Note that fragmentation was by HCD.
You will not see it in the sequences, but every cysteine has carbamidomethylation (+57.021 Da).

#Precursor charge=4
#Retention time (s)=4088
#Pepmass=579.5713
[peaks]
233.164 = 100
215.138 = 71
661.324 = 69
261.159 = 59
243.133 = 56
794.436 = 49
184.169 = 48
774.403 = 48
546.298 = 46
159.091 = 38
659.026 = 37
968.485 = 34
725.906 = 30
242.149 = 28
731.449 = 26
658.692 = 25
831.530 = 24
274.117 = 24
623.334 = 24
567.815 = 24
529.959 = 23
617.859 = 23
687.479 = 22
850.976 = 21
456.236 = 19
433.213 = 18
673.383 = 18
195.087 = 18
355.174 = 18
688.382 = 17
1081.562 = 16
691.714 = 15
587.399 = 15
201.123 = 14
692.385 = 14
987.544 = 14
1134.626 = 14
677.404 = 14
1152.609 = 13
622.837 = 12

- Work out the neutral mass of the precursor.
  2314.256 Da = 4 × (m/z − 1.00728).

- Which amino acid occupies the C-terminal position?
  R, that is, arginine.

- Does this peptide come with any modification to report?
  No, none to report.

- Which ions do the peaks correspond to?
  a2 215.138, y6 661.324, b2 243.133, y15^2+ 794.436, y7 774.403, y5 546.298, immonium W 159.091, y18^3+ isotope 659.026, y9 968.485, y14^2+ 725.906, int. ALG 242.149, y18^3+ 658.692, int. SW 274.117, y15^3+ 529.959, y16^2+ 850.976, y8^2+ 456.236, y4 433.213, int. HG 195.087, y10 1081.562, y19^3+ 691.714, int. LS 201.123, y11 1152.609

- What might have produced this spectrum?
  1) LEVSWLHGLKALGHLDLSGNR	secure

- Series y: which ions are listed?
  y4, y5, y6, y7, y8, y9, y10, y11, y14, y15, y16, y18 and y19.

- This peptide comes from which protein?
  Leucine-rich alpha-2-glycoprotein (LRG1, P02750), residues 155 to 175.

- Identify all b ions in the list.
  b2.